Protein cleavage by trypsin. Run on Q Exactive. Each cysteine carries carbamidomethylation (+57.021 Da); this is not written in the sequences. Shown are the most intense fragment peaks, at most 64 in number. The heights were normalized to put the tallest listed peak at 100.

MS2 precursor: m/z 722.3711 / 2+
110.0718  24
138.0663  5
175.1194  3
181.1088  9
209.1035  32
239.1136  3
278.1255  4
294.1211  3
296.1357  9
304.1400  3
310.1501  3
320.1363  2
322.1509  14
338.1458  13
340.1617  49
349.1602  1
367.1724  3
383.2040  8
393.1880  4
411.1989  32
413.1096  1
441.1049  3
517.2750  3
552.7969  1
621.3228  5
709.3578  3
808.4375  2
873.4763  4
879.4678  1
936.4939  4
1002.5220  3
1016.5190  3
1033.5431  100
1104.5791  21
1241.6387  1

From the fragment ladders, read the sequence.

The neutral mass is 1442.728 Da for the 2+ precursor at m/z 722.3711.

The y series is read from the C-terminus and starts from water plus a proton (19.018):
y1 175.1194: +156.1016 = R
y? 709.3578: +534.2384 = a gap, not read here
y? 808.4375: +99.0797 = V
y? 879.4678: +71.0303 = A
y? 936.4939: +57.0261 = G
y? 1033.5431: +97.0492 = P
y? 1104.5791: +71.0360 = A
y? 1241.6387: +137.0596 = H
The whole peptide (MH+) lies 202.10 above the last y ion, matching possibly A + M, or T + T (order not shown)

Series: b; read from: N-terminus; start: a proton (1.007):
b? 340.1617: +339.1544 = a gap, not read here
b? 411.1989: +71.0372 = A

The steps fix [202.10]HAPGAV[534.2384]R, where a mass stands for residues that they leave open.

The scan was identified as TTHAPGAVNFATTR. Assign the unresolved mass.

TT weighs 202.095, for the gap of 202.10.
NFATT weighs 534.244, for the gap of 534.2384.
Whole peptide: calculated 1442.727 Da, measured 1442.728.

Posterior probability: 99%
Matched peaks:
  110.0718 immonium H
  175.1194 y1
  181.1088 internal HA-CO
  209.1035 internal HA
  239.1136 internal TH
  310.1501 internal THA
  322.1509 b3-H2O
  340.1617 b3
  383.2040 a4
  393.1880 b4-H2O
  411.1989 b4
  517.2750 y10++
  552.7969 y11++
  621.3228 y12++
  709.3578 y6
  808.4375 y7
  879.4678 y8
  936.4939 y9
  1016.5190 y10-NH3
  1033.5431 y10
  1104.5791 y11
  1241.6387 y12